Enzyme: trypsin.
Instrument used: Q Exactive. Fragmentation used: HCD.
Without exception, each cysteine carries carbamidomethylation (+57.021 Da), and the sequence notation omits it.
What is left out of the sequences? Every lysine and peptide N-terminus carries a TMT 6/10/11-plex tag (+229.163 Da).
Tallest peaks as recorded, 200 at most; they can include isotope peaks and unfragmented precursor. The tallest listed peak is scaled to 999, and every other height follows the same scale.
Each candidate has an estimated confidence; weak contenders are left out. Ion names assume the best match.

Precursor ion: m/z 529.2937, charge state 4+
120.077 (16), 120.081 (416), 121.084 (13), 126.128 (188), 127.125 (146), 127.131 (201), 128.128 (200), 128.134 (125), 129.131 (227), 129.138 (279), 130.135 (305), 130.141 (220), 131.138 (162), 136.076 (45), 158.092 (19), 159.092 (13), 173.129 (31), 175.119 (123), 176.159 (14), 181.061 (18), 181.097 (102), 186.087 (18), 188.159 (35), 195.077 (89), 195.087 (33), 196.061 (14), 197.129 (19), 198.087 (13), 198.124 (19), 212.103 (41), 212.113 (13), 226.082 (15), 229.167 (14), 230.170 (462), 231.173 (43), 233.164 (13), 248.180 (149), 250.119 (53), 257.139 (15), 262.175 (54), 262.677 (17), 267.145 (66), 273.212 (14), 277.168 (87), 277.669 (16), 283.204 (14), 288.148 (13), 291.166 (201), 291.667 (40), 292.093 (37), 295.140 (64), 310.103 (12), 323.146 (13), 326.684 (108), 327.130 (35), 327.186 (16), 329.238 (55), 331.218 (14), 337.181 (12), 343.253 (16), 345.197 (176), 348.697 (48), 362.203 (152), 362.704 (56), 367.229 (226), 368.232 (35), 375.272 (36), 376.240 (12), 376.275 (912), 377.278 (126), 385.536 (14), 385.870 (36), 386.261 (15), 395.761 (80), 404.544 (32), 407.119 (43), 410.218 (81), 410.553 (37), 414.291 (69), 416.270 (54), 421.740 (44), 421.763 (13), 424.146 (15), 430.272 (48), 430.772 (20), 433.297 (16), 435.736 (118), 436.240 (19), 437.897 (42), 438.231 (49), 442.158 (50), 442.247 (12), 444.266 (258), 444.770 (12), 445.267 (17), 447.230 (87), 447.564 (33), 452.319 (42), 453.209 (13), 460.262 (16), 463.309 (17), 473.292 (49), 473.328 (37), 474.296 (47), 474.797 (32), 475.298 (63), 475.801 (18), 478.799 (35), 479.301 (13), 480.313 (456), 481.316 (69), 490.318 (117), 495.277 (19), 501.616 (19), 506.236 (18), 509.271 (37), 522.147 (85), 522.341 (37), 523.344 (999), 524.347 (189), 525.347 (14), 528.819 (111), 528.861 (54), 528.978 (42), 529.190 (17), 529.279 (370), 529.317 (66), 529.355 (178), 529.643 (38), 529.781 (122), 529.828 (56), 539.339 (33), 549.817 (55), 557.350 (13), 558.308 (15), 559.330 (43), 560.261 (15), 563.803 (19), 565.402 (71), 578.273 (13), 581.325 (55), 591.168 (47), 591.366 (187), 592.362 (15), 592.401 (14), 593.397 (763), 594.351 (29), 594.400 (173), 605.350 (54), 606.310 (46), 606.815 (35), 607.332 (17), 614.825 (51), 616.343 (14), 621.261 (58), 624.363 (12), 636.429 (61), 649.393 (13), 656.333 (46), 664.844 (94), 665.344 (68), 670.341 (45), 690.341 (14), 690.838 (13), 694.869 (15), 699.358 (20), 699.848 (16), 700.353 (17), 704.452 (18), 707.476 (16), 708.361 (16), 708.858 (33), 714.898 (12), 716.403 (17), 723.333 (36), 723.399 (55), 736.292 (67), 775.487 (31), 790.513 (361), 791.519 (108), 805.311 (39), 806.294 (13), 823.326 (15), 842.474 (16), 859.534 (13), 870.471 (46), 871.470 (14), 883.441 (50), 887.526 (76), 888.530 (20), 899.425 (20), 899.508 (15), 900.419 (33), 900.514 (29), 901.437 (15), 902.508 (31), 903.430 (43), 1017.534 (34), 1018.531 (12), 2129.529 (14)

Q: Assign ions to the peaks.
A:
y(1) +K: 376.275
y(2) +N: 490.318
y(3) +T: 591.366
y(4) +L: 704.452
y(5) +A: 775.487
b(1) +D: 345.197
b(2) +V: 444.266
b(3) +H: 581.325
b(3)^2: 291.166
b(4)^2 +A: 326.684
b(5) +A: 723.399
b(5)^2: 362.203
b(6) +F: 870.471
b(6)^2: 435.736
b(7) +F: 1017.534
b(7)^2: 509.271
b(8)^3 +H: 385.536
b(9)^2 +G: 606.310
b(9)^3: 404.544
b(10)^2 +Q: 670.341
b(10)^3: 447.230
y(2)-NH3: 473.292
a(2): 416.270
a(6): 842.474
int. HGQ: 323.146
immonium F: 120.081
tag ion: 230.170
reporter ion: 126.128
reporter ion: 127.125
reporter ion: 127.131
reporter ion: 128.128
reporter ion: 128.134
reporter ion: 129.131
reporter ion: 129.138
reporter ion: 130.135
reporter ion: 130.141
reporter ion: 131.138
immonium F 13C: 121.084
tag ion 13C: 231.173
b(3)^2 13C: 291.667
b(4)^2 13C: 327.186
b(5)^2 13C: 362.704
y(1) 13C: 377.278
b(6)^2 13C: 436.240
b(2) 13C: 445.267
b(10)^3 13C: 447.564
b(9)^2 13C: 606.815
b(6) 13C: 871.470
b(7) 13C: 1018.531

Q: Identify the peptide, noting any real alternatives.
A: {"DVHAAFFHGQALTNK": 0.99}

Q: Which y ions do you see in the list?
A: y1, y2, y3, y4 and y5.